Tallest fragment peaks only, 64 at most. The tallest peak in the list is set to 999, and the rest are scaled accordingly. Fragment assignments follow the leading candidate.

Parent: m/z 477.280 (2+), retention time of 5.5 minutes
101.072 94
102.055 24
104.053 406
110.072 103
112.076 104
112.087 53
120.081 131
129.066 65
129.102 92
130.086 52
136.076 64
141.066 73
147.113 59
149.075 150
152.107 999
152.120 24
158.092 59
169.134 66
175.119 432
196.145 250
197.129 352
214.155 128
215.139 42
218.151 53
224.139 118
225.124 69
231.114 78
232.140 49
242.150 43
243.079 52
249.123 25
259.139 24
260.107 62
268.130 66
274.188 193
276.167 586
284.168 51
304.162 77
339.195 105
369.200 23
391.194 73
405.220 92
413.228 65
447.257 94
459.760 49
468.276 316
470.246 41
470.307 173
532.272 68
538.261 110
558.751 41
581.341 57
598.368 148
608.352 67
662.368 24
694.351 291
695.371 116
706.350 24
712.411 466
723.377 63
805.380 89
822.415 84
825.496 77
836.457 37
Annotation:
101.072 → a_1
112.087 → imm. R-NH3
158.092 → y_1-NH3
175.119 → y_1
214.155 → a_2
224.139 → b_2-H2O
225.124 → b_2-NH3
242.150 → b_2
274.188 → y_2
468.276 → p-H2O++
470.307 → y_3
581.341 → y_4-NH3
598.368 → y_4
662.368 → b_5-H2O
712.411 → y_5
825.496 → y_6
What it could be:
  QLNQK[+68.0262]VR (0.99)
Mods: crotonylation on K5
Formula: C41H72N14O12
Calculated monoisotopic mass: 952.5454 Da
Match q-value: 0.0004
Observed mass: 952.545 Da
Residues whose order the peaks leave open: none

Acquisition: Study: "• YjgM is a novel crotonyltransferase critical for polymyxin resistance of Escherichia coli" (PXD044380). Sample source (organism): Escherichia coli. Experimental condition: material: whole-cell protein; genotype: wild type; extract: crotonyl-lysine peptide enrichment. Digested with trypsin. Run on Q Exactive, fragmented with HCD.